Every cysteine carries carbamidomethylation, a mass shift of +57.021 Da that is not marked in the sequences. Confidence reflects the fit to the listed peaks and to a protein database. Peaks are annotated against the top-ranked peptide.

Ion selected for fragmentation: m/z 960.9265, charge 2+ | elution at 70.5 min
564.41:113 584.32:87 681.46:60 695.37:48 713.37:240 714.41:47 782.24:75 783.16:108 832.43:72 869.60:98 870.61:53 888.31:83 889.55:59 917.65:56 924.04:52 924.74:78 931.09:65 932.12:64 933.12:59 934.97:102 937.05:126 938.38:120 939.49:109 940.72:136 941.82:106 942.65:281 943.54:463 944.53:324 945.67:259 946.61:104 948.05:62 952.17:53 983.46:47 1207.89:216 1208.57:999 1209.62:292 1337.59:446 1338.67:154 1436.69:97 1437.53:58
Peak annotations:
- 681.46: y4
- 782.24: y5 +T
- 869.60: y6 +S
- 983.46: y7 +N
- 1208.57: y9 +PQ
- 1337.59: y10 +E
- 1436.69: y11 +V
- 783.16: y12^2 +Q
- 832.43: y13^2 +V
- 584.32: b5
- 713.37: b6 +E
- 938.38: b8 +PQ
- 695.37: b6-H2O
- 952.17: precursor-H2O^2
- 714.41: b6+i
- 870.61: y6+i
- 1209.62: y9+i
- 1338.67: y10+i
- 1437.53: y11+i
Possible peptides: {"AWVQVEPQNSTCWCR": "confident"}
Modifications: only the fixed ones | Formula: C82H121N25O25S2 | Monoisotopic mass: 1919.8407 Da | Share of listed intensity explained: 52% | Protein: Probable zinc transporter MSC2 (MSC2, Q03455) | Measured neutral mass: 1919.838 Da | Residues whose order the peaks leave open: A1-W2, P7-Q8, C12-R15

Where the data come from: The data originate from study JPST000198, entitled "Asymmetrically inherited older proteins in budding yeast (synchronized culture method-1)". The biological material was derived from Saccharomyces cerevisiae. Sample conditions: material: mother cells; treatment: alpha-factor synchronization; time: one cell cycle after G1 release; fraction: fraction 12. The digestion used trypsin. Instrument: LTQ Orbitrap. MS2 resolution: low (0.5 m/z tolerance).